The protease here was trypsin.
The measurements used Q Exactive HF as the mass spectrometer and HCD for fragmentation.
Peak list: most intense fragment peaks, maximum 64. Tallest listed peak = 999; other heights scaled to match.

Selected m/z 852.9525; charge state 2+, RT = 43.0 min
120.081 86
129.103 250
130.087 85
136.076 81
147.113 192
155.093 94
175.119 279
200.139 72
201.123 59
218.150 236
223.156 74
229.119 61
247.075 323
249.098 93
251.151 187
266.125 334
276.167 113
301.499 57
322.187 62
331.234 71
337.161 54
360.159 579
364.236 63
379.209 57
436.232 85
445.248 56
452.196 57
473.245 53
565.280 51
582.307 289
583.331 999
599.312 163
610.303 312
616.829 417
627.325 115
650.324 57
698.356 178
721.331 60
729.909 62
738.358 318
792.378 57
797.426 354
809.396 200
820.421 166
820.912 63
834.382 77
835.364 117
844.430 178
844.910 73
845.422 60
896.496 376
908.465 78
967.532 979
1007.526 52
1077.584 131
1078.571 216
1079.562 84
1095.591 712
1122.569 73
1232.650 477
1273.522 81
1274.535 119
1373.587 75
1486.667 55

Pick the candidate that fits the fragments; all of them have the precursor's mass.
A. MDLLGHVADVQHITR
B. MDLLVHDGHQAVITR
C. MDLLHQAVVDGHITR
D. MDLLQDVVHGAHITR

C - MDLLHQAVVDGHITR.

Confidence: very strong
Marked peaks:
- y1, 175.119
- DL-CO internal, 201.123
- LH-CO internal, 223.156
- DL internal, 229.119
- b2, 247.075
- LH internal, 251.151
- HQ internal, 266.125
- y2, 276.167
- HQA internal, 337.161
- b3, 360.159
- LLH internal, 364.236
- LHQ internal, 379.209
- HQAV internal, 436.232
- a4, 445.248
- b4, 473.245
- a5, 582.307
- y5, 583.331
- b5, 610.303
- y11++, 616.829
- y6, 698.356
- b6-NH3, 721.331
- y13++, 729.909
- b6, 738.358
- b7-NH3, 792.378
- y7, 797.426
- b7, 809.396
- p-NH3++, 844.430
- y8, 896.496
- b8, 908.465
- y9, 967.532
- b9, 1007.526
- y10-H2O, 1077.584
- y10-NH3, 1078.571
- y10, 1095.591
- b10, 1122.569
- y11, 1232.650